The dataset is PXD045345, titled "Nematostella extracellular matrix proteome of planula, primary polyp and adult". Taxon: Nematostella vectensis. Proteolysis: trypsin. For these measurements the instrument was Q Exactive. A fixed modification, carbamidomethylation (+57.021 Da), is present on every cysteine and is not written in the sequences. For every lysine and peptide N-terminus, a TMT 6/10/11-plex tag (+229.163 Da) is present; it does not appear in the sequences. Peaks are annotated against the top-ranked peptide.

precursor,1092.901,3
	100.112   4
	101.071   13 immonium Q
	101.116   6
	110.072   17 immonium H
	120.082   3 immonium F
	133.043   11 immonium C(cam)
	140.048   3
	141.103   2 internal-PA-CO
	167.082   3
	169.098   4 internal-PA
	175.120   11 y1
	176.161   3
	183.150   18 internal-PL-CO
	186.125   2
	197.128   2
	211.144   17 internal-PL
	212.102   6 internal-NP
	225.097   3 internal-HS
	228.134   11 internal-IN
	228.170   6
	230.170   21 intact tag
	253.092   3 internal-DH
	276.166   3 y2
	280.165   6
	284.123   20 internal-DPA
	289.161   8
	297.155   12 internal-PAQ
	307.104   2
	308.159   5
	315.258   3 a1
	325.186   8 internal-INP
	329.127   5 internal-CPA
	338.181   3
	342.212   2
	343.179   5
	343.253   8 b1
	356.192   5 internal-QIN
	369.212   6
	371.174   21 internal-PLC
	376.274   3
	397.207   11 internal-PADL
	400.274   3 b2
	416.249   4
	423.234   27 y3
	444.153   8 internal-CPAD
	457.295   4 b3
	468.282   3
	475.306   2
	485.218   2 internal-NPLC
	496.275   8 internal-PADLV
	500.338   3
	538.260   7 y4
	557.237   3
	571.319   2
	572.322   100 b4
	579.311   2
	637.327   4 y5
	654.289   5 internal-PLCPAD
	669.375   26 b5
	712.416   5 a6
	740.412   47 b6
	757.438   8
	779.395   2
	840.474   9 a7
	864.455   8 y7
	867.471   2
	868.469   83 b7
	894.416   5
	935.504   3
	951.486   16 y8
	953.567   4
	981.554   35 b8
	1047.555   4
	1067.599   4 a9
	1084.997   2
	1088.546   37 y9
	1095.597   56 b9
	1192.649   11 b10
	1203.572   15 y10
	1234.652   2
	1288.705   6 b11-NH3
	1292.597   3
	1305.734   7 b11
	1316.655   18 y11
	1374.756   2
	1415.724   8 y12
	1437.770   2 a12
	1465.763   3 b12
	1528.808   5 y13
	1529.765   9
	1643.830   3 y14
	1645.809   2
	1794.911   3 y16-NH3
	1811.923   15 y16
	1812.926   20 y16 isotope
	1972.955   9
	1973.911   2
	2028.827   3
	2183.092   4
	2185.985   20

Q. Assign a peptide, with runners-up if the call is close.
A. LGGDPAQINPLCPADLVIDHSVQVDFTR 0.99

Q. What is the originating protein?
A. Cytoplasmic aconitate hydratase (NEMVEDRAFT_v1g93721, A7RU37), residues 80 to 107.

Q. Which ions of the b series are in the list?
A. b1, b2, b3, b4, b5, b6, b7, b8, b9, b10, b11 and b12.

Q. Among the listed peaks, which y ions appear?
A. y1, y2, y3, y4, y5, y7, y8, y9, y10, y11, y12, y13, y14 and y16.